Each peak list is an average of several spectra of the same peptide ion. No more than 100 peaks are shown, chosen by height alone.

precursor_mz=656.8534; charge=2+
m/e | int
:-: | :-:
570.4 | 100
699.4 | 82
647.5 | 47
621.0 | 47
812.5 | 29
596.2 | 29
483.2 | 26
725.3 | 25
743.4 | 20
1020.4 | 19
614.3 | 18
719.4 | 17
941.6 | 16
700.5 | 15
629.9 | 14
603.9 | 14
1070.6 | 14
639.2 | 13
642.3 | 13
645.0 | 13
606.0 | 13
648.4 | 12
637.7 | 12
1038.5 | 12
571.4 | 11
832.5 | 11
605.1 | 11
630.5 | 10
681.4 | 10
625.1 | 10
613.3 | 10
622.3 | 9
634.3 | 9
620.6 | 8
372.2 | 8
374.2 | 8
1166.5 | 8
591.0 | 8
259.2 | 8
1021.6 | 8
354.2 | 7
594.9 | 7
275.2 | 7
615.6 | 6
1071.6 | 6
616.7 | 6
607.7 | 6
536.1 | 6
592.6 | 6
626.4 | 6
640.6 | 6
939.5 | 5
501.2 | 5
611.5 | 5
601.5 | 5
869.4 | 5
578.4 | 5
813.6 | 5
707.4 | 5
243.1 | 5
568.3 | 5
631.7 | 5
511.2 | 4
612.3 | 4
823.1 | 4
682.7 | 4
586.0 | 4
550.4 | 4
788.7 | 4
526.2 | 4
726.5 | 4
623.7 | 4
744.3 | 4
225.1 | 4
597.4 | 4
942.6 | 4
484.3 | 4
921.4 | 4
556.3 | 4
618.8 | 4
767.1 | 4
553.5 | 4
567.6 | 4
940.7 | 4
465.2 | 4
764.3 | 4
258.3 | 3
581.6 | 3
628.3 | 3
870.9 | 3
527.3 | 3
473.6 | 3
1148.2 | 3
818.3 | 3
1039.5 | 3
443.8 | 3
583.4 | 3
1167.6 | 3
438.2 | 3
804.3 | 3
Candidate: EIEELEPVVQK (high, 99%)
Chemical formula: C58H97N13O21
Calculated mass: 1311.6922 Da
Matched intensity: 49%
Order not shown by the fragments: E1-I2, P7-V8, Q10-K11
Marked peaks: [(570.4, "y5"), (699.4, "y6"), (647.5, "parent-18^2+"), (812.5, "y7"), (483.2, "b4-18"), (725.3, "b6-18"), (743.4, "b6"), (614.3, "b5"), (941.6, "y8"), (700.5, "y6 iso1"), (1070.6, "y9"), (1038.5, "b9"), (571.4, "y5 iso1"), (681.4, "y6-18"), (372.2, "b3"), (374.2, "y3"), (354.2, "b3-18"), (275.2, "y2"), (1071.6, "y9 iso1"), (939.5, "b8"), (501.2, "b4"), (813.6, "y7 iso1"), (243.1, "b2"), (744.3, "b6 iso1"), (225.1, "b2-18"), (942.6, "y8 iso1"), (484.3, "b4-18 iso1"), (921.4, "b8-18"), (1039.5, "b9 iso1")]

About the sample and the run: The sample is from Schizosaccharomyces pombe. Fragmented by CID. The fragment scans are low resolution (about ±0.5 m/z).